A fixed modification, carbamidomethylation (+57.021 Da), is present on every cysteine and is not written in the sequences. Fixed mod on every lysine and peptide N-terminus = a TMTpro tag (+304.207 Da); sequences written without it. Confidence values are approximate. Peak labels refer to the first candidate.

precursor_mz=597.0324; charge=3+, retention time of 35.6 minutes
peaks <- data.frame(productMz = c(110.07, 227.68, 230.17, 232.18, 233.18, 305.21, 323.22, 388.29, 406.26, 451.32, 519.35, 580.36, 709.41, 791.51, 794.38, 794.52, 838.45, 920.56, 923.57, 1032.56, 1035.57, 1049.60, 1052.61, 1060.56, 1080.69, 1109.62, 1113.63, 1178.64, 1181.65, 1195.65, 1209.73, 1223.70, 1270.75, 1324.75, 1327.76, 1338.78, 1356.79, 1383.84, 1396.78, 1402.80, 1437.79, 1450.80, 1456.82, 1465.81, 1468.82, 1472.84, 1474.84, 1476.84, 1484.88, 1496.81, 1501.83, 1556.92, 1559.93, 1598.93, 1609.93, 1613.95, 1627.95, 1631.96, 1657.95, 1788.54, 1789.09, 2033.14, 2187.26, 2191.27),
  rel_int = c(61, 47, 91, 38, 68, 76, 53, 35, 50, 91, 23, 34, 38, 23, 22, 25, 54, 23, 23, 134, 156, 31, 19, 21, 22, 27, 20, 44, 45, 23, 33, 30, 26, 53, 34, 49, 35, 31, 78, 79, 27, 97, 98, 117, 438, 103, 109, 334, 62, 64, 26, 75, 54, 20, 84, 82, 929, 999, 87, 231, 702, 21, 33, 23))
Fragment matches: 1789.09 = precursor; 451.32 = y1; 305.21 = intact tag; 838.45 = y4; 406.26 = b1; 1338.78 = b6; 709.41 = y3; 580.36 = y2; 1209.73 = b5; 1383.84 = y6; 1270.75 = y5; 519.35 = b2; 1080.69 = b4
Candidate: TLKEEEK
Est. probability: 0.90
Modifications: only the fixed ones
Error: -3.4 ppm
Bonds covered: 6 of 6
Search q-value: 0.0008
Species: Rattus norvegicus

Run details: Sample species: Rattus norvegicus. Cleaved with trypsin. Instrument = Q Exactive HF.